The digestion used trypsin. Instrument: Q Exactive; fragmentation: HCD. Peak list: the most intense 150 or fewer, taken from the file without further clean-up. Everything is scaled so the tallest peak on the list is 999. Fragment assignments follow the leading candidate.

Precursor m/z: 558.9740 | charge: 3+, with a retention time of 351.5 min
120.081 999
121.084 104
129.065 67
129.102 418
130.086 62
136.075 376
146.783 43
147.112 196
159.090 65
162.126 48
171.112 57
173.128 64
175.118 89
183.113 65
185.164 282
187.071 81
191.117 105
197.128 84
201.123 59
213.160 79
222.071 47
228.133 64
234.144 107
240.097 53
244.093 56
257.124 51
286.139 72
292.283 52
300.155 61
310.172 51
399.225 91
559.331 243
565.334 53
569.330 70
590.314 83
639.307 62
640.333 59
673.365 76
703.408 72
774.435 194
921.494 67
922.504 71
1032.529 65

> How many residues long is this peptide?
It has 15 residues.

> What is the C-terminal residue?
Lysine, i.e. K.

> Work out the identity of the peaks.
y1 +K = 147.112 | y2 +S = 234.144 | y5 +DQL = 590.314 | y6 +L = 703.408 | y7 +A = 774.435 | y8 +F = 921.494 | b2 +VL = 213.160 | b4 +GE = 399.225 | y1-H2O = 129.102 | y1-NH3 = 130.086 | y9-NH3 = 1032.529 | a2 = 185.164 | int. LG = 171.112 | int. LS-CO = 173.128 | int. LS-H2O = 183.113 | int. GE = 187.071 | int. LS = 201.123 | int. VQ = 228.133 | int. DQ = 244.093 | int. QQ = 257.124 | int. GEV = 286.139 | int. LGE = 300.155 | F immonium = 120.081 | F immonium 13C = 121.084 | y8 13C = 922.504

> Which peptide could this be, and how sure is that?
1. VLGEVQQFALDQLSK, probability 99%

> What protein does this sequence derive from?
Stereocilin LRR domain-containing protein (TRIADDRAFT_63672, B3RPN8, Trichoplax adhaerens), residues 1005 to 1019.

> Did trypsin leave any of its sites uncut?
The peptide contains none.

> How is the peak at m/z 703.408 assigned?
What appears at m/z 703.408 is y6, namely the last 6 residues (LDQLSK), charge 1+.